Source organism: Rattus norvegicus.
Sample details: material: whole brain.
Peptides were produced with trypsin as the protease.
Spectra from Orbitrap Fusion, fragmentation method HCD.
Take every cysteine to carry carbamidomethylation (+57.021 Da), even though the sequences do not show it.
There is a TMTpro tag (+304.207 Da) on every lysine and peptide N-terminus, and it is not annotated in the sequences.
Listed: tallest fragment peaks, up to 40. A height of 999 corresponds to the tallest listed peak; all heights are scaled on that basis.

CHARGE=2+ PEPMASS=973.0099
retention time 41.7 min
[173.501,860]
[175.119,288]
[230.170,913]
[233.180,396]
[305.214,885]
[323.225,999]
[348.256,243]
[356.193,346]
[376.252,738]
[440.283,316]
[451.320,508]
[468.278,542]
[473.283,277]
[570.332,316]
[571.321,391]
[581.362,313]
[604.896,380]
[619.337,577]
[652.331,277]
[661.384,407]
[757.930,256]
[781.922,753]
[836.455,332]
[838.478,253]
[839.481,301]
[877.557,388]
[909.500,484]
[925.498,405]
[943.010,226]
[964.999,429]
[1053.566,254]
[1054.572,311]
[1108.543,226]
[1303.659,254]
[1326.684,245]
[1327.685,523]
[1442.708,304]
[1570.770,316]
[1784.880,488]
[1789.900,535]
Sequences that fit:
- AQDCISQGPLPTPTR 90%
PTMs: only the fixed ones; Precursor error: -0.4 ppm; Cleavages seen: 6 of 14; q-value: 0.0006; Order not shown by the fragments: Q2-D3, C4-I5, S6-Q7, G8-L10, P11-T14
Peak assignments: 175.12: y1 | 305.21: cleaved tag | 348.26: a1 | 356.19: y3-NH3 | 376.25: b1 | 571.32: y5 | 619.34: b3 | 838.48: y8 | 1053.57: y10 | 1054.57: y10 13C | 1326.68: y12